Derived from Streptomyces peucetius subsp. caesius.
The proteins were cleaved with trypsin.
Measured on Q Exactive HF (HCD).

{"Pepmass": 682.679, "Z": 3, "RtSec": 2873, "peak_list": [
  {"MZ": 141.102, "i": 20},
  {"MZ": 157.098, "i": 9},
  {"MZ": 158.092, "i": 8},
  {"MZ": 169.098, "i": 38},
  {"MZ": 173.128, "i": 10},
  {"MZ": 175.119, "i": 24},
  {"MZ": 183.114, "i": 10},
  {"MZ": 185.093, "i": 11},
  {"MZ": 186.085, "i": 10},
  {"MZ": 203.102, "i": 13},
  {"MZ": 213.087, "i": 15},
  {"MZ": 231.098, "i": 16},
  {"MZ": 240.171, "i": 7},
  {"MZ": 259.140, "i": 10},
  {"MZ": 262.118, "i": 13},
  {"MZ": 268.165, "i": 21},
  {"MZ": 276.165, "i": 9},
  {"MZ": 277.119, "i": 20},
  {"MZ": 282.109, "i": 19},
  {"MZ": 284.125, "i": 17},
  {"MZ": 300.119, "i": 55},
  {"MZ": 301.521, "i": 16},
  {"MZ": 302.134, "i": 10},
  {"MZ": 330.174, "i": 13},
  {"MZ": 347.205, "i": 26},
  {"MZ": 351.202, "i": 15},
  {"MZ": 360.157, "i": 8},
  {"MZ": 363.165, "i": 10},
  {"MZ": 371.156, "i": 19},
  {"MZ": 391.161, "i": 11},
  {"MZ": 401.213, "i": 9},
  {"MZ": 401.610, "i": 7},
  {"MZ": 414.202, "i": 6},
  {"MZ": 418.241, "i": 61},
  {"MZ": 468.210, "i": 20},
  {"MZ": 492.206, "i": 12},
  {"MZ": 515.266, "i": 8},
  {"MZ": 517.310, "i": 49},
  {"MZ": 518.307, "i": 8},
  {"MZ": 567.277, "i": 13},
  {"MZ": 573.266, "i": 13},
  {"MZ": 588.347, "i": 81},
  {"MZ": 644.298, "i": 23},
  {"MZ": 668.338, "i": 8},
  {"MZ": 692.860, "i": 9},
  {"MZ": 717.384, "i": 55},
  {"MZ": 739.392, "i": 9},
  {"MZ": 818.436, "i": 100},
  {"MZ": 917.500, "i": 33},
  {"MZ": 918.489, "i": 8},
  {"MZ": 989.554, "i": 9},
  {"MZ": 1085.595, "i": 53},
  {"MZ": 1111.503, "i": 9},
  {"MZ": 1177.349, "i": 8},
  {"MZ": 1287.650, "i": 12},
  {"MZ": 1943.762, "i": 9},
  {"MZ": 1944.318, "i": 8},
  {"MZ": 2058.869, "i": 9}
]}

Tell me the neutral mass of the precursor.
Subtract 1.00728 from the m/z and multiply the result by 3: 2045.015 Da.

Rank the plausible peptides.
GGFETVAPSDPAVTEAVAATR (confidence 0.99)

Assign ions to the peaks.
y1 = 175.119, y2 = 276.165, y3 = 347.205, y4 = 418.241, y5 = 517.310, y6 = 588.347, y7 = 717.384, y8 = 818.436, y9 = 917.500, y11 = 1085.595, y13 = 1287.650, y14^2+ = 692.860, b3 = 262.118, b4 = 391.161, b5 = 492.206, y1-17 = 158.092, y2-17 = 259.140, y3-17 = 330.174, y4-17 = 401.213, b6-18 = 573.266, b7-18 = 644.298, b12-18 = 1111.503, a4 = 363.165, AP-28 internal = 141.102, PS-28 internal = 157.098, AP internal = 169.098, PS internal = 185.093, ET-28 internal = 203.102, DP internal = 213.087, ET internal = 231.098, VAP internal = 268.165, FE internal = 277.119, PSD-18 internal = 282.109, DPA internal = 284.125, PSD internal = 300.119, TEA internal = 302.134, APSD internal = 371.156, PSDPA internal = 468.210, PSDPAV internal = 567.277

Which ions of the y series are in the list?
y1, y2, y3, y4, y5, y6, y7, y8, y9, y11, y13 and y14.

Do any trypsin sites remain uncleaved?
None were missed.

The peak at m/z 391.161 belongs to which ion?
Assignment for m/z 391.161: b4, i.e. the first 4 residues (GGFE), charge 1+.

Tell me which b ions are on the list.
b3, b4 and b5.